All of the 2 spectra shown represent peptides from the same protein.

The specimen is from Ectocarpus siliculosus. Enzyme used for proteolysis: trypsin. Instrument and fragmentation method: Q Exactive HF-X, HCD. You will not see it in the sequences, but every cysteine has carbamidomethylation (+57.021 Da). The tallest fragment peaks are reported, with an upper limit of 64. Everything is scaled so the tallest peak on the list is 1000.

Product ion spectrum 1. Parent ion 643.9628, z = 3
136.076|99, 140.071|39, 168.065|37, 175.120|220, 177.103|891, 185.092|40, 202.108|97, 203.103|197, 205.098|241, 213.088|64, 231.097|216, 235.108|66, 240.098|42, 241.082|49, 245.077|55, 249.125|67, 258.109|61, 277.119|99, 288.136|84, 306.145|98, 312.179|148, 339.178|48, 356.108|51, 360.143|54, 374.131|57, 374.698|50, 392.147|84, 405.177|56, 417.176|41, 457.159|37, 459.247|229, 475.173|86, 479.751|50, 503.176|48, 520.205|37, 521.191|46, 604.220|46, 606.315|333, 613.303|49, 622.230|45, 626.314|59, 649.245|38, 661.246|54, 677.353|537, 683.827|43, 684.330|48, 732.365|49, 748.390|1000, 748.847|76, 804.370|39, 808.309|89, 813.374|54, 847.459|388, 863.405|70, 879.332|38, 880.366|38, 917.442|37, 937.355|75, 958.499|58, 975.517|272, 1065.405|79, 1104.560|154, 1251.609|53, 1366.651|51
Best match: GFTEEDFEQVAAFFHR
ID confidence: very high, 99%
Fragment ions: y1 at 175.12; a2 at 177.10; int(TE-CO) at 203.10; b2 at 205.10; int(TE-H2O) at 213.09; int(TE) at 231.10; int(EQ-H2O) at 240.10; int(ED) at 245.08; int(FT) at 249.13; int(EQ) at 258.11; int(FE) at 277.12; b3-H2O at 288.14; b3 at 306.15; y2 at 312.18; y5^2+ at 339.18; int(TEE) at 360.14; y6^2+ at 374.70; int(EDF) at 392.15; int(FEQ) at 405.18; b4-H2O at 417.18; y3 at 459.25; y8-NH3^2+ at 479.75; int(DFEQ) at 520.21; int(EEDF) at 521.19; y4 at 606.32; y10^2+ at 626.31; b6-H2O at 661.25; y5 at 677.35; y11^2+ at 683.83; y11^2+ 13C at 684.33; y6 at 748.39; b7-H2O at 808.31; y7 at 847.46; y14^2+ at 863.41; b8-H2O at 937.36; y8-NH3 at 958.50; y8 at 975.52; y9 at 1104.56; y11 at 1366.65

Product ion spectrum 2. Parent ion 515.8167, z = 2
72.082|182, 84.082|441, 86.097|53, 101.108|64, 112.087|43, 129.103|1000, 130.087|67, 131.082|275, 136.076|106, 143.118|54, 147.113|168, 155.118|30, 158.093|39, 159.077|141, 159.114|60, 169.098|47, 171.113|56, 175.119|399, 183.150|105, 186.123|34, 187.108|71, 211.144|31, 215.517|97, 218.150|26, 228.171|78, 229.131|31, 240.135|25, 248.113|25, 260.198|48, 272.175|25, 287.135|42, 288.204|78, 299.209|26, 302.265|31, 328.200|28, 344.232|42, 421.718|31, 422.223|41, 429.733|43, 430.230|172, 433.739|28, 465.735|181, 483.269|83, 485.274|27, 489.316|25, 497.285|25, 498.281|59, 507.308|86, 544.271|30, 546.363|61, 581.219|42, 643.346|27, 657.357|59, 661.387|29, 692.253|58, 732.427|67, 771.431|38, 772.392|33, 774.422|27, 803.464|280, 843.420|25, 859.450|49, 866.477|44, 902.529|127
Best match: KVAADTGKIK
ID confidence: very high, 99%
Fragment ions: immonium V at 72.08; immonium K-NH3 at 84.08; immonium L/I at 86.10; a1 at 101.11; y1-H2O at 129.10; y1-NH3 at 130.09; y1 at 147.11; b2-NH3 at 211.14; b2 at 228.17; y2 at 260.20; b3 at 299.21; b5 at 485.27; p-NH3^2+ at 507.31; y5 at 546.36; b7 at 643.35; y6 at 661.39; y7 at 732.43; b8 at 771.43; y8 at 803.46; y9 at 902.53

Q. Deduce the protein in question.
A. Serine hydroxymethyltransferase (SHMT2, D8LUA3).

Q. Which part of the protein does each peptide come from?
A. GFTEEDFEQVAAFFHR (415-430), KVAADTGKIK (437-446).

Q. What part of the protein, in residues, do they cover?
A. The sequence coverage is 26 of 491 residues, equal to 5%.